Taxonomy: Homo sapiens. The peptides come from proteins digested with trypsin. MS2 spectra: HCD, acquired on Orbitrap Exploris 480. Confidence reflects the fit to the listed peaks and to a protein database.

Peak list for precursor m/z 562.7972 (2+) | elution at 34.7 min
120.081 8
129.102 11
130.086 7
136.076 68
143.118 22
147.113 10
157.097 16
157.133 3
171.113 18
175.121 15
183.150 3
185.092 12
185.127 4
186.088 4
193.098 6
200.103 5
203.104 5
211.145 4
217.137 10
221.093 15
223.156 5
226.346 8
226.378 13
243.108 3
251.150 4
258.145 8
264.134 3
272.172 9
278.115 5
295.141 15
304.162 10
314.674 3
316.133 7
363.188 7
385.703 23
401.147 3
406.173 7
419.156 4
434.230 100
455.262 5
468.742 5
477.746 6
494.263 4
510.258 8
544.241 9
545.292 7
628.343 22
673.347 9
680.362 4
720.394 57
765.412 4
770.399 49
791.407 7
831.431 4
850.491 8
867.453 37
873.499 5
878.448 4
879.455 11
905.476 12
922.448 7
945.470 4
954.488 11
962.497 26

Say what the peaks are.
175.12 is y1 +R, 272.17 is y2 +P, 545.29 is y4 +C(cam)L, 673.35 is y5 +Q, 770.40 is y6 +P, 385.70 is y6^2+, 867.45 is y7 +P, 434.23 is y7^2+, 954.49 is y8 +S, 477.75 is y8^2+, 171.11 is b2 +GL, 258.15 is b3 +S, 468.74 is y8-H2O^2+, 143.12 is a2

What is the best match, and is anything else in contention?
GLSPPQC(cam)LPR
Confidence: very high, 99%

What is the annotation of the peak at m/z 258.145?
The peak at m/z 258.145 is assigned to b3, which represents the first 3 residues (GLS), charge 1+.

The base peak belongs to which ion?
At m/z 434.230: y7^2+, corresponding to the last 7 residues (PPQCLPR), charge 2+.

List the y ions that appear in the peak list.
y1, y2, y4, y5, y6, y7 and y8.